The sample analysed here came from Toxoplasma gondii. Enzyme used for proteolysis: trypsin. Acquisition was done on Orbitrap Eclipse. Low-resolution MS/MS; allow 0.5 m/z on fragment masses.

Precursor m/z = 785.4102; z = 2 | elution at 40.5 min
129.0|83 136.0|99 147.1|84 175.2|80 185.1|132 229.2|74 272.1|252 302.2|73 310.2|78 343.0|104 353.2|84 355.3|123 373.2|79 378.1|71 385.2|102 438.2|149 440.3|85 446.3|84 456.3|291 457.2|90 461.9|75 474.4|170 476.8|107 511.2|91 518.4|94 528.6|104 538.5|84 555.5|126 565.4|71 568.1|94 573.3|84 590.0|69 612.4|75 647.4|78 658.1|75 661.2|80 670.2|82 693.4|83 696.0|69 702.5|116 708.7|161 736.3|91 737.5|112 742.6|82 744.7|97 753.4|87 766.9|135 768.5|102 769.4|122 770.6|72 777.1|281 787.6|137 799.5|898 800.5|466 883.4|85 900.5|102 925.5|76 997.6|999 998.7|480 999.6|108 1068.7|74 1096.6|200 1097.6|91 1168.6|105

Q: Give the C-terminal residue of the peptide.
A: Lysine, symbol K.

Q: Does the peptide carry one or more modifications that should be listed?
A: None.

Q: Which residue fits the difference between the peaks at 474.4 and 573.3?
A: Measured gap 98.9 versus residue mass 99.1: a match to valine (V).

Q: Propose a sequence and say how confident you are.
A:
1. TTSLAVPTPPSQNEK, probability 0.99

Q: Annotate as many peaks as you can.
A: 147.1 = y1, 175.2 = a2, 373.2 = y3-17, 385.2 = b4-18, 446.3 = a5, 456.3 = b5-18, 457.2 = b5-18 13C, 474.4 = b5, 518.4 = y4, 573.3 = b6, 702.5 = y6, 799.5 = y7, 800.5 = y7 13C, 900.5 = y8, 997.6 = y9, 998.7 = y9 13C, 1096.6 = y10, 1097.6 = y10 13C

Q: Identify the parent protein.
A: Transmembrane protein (TGME49_230480, A0A125YLF2), residues 96 to 110.

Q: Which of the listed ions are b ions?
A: b5 and b6.

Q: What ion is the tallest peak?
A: The peak at m/z 997.6 is y9: the last 9 residues (PTPPSQNEK), charge 1+.